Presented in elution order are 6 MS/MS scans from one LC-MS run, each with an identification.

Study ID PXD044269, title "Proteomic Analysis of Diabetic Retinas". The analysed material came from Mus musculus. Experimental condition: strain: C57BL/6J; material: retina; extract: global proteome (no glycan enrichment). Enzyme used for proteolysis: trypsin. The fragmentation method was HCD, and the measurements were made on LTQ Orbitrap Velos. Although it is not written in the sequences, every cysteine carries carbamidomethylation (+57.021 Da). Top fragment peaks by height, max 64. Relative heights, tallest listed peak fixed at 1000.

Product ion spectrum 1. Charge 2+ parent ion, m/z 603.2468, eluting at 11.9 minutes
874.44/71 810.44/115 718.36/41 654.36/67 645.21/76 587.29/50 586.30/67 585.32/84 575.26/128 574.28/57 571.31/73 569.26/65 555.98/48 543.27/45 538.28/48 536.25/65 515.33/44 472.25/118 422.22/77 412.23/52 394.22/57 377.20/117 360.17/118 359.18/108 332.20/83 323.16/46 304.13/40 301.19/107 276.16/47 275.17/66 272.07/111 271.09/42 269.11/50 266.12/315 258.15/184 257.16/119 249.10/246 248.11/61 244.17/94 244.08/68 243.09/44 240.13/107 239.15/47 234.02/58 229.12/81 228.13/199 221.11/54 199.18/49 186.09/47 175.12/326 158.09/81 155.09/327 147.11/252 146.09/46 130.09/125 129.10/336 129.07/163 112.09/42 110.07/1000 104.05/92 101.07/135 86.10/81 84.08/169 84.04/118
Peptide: QCMQDMHQK, 0.98
Modified residues: only the fixed ones
Explained intensity: 40%
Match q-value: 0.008
Precursor neutral mass: 1204.479 Da
Interpreted peaks: 110.07 -> imm. H, 129.10 -> y1-H2O, 147.11 -> y1, 258.15 -> y2-NH3, 84.08 -> imm. K-NH3, 101.07 -> a1, 130.09 -> y1-NH3, 257.16 -> y2-H2O, 84.04 -> imm. Q-NH3, 272.07 -> b2-NH3, 104.05 -> imm. M, 645.21 -> b5-H2O, 275.17 -> y2, 394.22 -> y3-H2O, 412.23 -> y3, 543.27 -> y4, 271.09 -> b2-H2O

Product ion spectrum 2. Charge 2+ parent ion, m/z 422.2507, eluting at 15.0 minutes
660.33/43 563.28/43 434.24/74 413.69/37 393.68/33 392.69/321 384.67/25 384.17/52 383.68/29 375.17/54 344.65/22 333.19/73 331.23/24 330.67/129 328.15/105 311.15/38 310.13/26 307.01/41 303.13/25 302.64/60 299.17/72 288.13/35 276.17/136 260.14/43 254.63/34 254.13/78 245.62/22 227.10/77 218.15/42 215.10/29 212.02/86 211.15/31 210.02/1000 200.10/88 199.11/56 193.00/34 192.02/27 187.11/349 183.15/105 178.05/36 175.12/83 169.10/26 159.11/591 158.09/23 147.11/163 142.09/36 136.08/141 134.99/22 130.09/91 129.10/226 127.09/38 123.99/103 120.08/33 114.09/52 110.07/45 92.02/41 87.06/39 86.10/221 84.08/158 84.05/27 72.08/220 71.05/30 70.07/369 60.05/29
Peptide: DVAQVIAK, 0.90
Modified residues: none
Explained intensity: 24%
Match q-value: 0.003
Precursor neutral mass: 842.487 Da
Interpreted peaks: 187.11 -> a2, 129.10 -> y1-H2O, 86.10 -> imm. L/I, 72.08 -> imm. V, 147.11 -> y1, 84.08 -> imm. K-NH3, 130.09 -> y1-NH3, 218.15 -> y2, 215.10 -> b2, 84.05 -> imm. Q-NH3, 331.23 -> y3

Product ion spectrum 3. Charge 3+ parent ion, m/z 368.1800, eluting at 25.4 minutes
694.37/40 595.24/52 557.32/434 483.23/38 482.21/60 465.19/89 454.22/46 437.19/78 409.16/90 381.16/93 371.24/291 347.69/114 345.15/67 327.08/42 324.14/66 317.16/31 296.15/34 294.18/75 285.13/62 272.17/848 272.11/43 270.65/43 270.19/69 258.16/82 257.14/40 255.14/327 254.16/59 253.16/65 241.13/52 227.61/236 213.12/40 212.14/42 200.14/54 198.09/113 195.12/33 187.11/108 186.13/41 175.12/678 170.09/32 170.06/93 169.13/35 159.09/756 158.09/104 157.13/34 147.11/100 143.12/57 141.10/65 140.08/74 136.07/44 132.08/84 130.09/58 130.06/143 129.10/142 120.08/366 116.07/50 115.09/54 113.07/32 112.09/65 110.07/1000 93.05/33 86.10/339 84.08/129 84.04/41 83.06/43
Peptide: M(ox)GGFHWVPR, 0.99
Modified residues: oxidation on M1
Explained intensity: 65%
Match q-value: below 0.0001
Precursor neutral mass: 1101.518 Da
Interpreted peaks: 110.07 -> imm. H, 272.17 -> y2, 159.09 -> imm. W, 175.12 -> y1, 557.32 -> y4, 120.08 -> imm. F, 255.14 -> y2-NH3, 371.24 -> y3, 347.69 -> y5 2+, 198.09 -> b3-CH4SO, 158.09 -> y1-NH3, 381.16 -> a4, 409.16 -> b4, 324.14 -> internal HW, 112.09 -> imm. R-NH3, 285.13 -> internal FH, 254.16 -> y2-H2O, 270.65 -> y4-NH3 2+, 186.13 -> y3 2+, 257.14 -> internal FH-CO, 694.37 -> y5, 296.15 -> internal HW-CO

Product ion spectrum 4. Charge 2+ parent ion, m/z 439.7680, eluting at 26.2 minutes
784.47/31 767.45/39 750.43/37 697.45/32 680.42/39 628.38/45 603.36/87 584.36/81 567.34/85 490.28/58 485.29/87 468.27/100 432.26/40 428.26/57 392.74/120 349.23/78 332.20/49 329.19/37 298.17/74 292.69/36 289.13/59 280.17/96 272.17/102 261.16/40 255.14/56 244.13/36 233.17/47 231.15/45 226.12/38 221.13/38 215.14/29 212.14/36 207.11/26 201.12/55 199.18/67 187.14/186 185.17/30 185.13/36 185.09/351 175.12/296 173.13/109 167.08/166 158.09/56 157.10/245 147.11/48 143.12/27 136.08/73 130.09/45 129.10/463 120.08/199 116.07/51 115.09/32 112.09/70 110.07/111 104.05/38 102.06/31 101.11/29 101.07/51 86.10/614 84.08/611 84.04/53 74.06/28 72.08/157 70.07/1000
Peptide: KFLALMR, 0.99
Modified residues: none
Explained intensity: 31%
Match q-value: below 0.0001
Precursor neutral mass: 877.521 Da
Interpreted peaks: 86.10 -> imm. L/I, 84.08 -> imm. K-NH3, 175.12 -> y1, 120.08 -> imm. F, 603.36 -> y5, 112.09 -> imm. R-NH3, 289.13 -> y2-NH3, 490.28 -> y4, 158.09 -> y1-NH3, 332.20 -> internal FLA, 104.05 -> imm. M, 750.43 -> y6, 101.11 -> a1

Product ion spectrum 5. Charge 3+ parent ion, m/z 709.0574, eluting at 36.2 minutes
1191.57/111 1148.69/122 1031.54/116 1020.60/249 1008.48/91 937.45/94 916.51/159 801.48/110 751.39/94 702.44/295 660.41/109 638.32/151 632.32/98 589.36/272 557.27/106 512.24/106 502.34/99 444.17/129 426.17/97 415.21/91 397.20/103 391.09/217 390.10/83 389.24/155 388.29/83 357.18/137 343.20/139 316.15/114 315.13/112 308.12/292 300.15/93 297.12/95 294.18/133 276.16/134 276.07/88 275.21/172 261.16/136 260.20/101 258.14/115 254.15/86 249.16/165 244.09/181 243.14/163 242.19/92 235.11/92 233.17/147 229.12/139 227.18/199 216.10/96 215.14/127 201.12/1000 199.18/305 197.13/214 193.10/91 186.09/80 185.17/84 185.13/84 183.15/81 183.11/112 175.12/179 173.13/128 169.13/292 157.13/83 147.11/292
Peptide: SGYIEANELKGFLSDLLKK, 0.90
Modified residues: none
Explained intensity: 12%
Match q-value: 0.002
Precursor neutral mass: 2124.150 Da
Interpreted peaks: 147.11 -> y1, 308.12 -> b3, 1020.60 -> y9, 275.21 -> y2, 1148.69 -> y10, 388.29 -> y3

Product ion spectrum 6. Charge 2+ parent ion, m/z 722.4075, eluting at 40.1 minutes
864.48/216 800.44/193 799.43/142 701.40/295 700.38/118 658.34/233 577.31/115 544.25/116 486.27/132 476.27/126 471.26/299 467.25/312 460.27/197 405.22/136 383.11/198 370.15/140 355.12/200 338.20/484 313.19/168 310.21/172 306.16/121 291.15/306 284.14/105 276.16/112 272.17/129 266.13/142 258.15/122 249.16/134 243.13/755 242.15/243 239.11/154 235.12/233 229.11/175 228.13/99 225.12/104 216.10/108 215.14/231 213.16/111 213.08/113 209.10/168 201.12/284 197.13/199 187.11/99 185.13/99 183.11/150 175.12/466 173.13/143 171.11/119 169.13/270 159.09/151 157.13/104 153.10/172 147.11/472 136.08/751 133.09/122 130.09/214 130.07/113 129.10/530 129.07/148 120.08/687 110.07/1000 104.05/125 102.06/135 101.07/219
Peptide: (pyro)-QLLELYLQALEK, 0.99
Modified residues: cyclisation to pyroglutamate on the N-terminus
Explained intensity: 33%
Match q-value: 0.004
Precursor neutral mass: 1442.800 Da
Interpreted peaks: 136.08 -> imm. Y, 129.10 -> y1-H2O, 338.20 -> b3, 147.11 -> y1, 467.25 -> b4, 701.40 -> y6, 101.07 -> imm. Q, 864.48 -> y7, 130.09 -> y1-NH3, 197.13 -> a2, 460.27 -> y4, 310.21 -> a3, 313.19 -> internal LQA, 102.06 -> imm. E, 258.15 -> y2-H2O, 276.16 -> y2, 225.12 -> b2